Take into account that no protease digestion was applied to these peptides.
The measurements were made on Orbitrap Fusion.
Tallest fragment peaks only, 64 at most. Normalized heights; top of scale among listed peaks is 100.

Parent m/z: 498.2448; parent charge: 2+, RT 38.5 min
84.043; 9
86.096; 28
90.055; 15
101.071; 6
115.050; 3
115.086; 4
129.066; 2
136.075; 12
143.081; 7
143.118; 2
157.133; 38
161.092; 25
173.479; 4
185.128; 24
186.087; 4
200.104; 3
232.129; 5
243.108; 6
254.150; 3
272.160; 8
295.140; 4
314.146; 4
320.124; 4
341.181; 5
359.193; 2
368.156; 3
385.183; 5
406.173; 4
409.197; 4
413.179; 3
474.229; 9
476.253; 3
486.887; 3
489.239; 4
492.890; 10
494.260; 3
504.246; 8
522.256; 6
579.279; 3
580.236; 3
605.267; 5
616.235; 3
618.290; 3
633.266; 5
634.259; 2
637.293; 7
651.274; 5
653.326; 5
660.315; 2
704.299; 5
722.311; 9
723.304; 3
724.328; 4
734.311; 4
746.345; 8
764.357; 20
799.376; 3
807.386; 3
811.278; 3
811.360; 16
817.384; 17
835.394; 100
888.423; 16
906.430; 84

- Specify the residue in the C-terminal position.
  A, alanine.

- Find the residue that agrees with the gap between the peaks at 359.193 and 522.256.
  The match is tyrosine (Y): gap 163.063, residue mass 163.063.

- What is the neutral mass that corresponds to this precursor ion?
  Using (m/z − 1.00728) × 2, the mass is 994.475 Da.

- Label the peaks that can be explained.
  90.055	y1
161.092	y2
232.129	y3
474.229	y6
637.293	y7
724.328	y8
811.360	y9
185.128	b2
272.160	b3
359.193	b4
522.256	b5
579.279	b6
764.357	b8
835.394	b9
906.430	b10
143.081	y2-H2O
254.150	b3-H2O
341.181	b4-H2O
504.246	b5-H2O
618.290	b7-H2O
746.345	b8-H2O
817.384	b9-H2O
888.423	b10-H2O
157.133	a2
494.260	a5
489.239	prec-H2O++
115.050	int. GG
186.087	int. GQ
200.104	int. QA
243.108	int. GGQ
314.146	int. GGQA
406.173	int. YGGQ
84.043	immonium Q-NH3
86.096	immonium L/I
101.071	immonium Q
136.075	immonium Y

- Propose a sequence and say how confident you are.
  * ALSSYGGQAAA, probability 0.99